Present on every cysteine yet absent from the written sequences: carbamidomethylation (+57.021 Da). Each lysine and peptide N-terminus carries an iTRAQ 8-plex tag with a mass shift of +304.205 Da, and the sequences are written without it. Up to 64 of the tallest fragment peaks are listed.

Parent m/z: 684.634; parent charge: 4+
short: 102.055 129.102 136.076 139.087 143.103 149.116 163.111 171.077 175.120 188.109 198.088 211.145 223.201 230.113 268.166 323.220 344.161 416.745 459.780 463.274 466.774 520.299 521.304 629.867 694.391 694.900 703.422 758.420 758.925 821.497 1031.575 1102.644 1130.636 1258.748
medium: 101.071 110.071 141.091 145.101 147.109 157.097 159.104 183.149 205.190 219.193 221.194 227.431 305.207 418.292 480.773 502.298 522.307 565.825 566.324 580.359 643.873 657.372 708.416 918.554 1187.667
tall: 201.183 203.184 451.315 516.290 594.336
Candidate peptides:
* RLEEQAVGVTQNTSPLGAEK, high
PTMs: only the fixed ones | Formula: C103[13C]14H199N33[15N]2O39 | Calculated mass: 2734.5075 Da | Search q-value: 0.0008 | Precursor neutral mass: 2734.507 Da | Order not fixed by the main ion series: R1-E4, N12-S14, G17-A18
Identified fragments: Q immonium at 101.071 | E immonium at 102.055 | int. PLG at 268.166 | b4^2 at 416.745 | y1 at 451.315 | y6^2 at 459.780 | b5^2 at 480.773 | b6^2 at 516.290 | b7^2 at 565.825 | b7^2 iso1 at 566.324 | y2 at 580.359 | b8^2 at 594.336 | b9^2 at 643.873 | b10^2 at 694.391 | y4 at 708.416 | b11^2 at 758.420 | b11^2 iso1 at 758.925 | y5 at 821.497 | y6 at 918.554 | b6 at 1031.575 | a7 at 1102.644 | b7 at 1130.636 | b8 at 1187.667

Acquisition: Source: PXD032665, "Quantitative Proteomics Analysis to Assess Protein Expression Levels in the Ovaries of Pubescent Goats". The sample was prepared from Capra hircus. Sample conditions: strain: Anhui white goat; material: ovary; itraq mix: prepubertal and pubertal ovaries. Cleavage enzyme: trypsin. Data acquired on Q Exactive HF.